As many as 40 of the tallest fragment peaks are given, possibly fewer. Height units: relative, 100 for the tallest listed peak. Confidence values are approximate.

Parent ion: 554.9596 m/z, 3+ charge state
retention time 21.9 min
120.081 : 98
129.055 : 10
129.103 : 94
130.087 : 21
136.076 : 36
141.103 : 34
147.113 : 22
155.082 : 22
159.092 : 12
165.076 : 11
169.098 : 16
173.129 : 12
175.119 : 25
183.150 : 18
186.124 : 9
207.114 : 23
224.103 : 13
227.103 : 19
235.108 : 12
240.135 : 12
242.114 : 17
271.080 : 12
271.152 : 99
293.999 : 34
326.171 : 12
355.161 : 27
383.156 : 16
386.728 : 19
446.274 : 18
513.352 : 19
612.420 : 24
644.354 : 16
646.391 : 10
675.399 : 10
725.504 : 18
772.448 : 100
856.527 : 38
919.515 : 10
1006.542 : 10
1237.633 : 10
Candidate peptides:
  APGSIGSSSFPSRVWK | 90%
Calculated mass: 1661.8526 Da
Intensity explained: 47%
Source protein: Large ribosomal subunit protein uL3 (rplC, A0A0K2G9U3)
Protein's organism: Nitrospira moscoviensis
Precursor neutral mass: 1661.857 Da
Stretches of unproven order: A1-P2, G3-I5, G6-S8, S12-W15
Peak assignments: 147.113 [y1+]; 675.399 [y5+]; 772.448 [y6+]; 386.728 [y6++]; 919.515 [y7+]; 1006.542 [y8+]; 1237.633 [y11+]; 169.098 [b2+]; 129.103 [y1-H2O+]; 130.087 [y1-NH3+]; 141.103 [a2+]; 224.103 [internal PGS-H2O]; 242.114 [internal PGS]; 120.081 [immonium F]; 159.092 [immonium W]

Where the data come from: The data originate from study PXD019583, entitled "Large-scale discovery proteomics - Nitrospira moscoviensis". The sample was sourced from Nitrospira moscoviensis. Recorded for this sample: strain: M-1; genome: NZ_CP011801.1; material: cells; medium: NOB mineral salts medium with nitrite; setting: membrane bioreactor, steady state; extract: membrane protein fraction (DDM solubilised). The protein sample was treated with trypsin for digestion. The spectra were recorded on Q Exactive.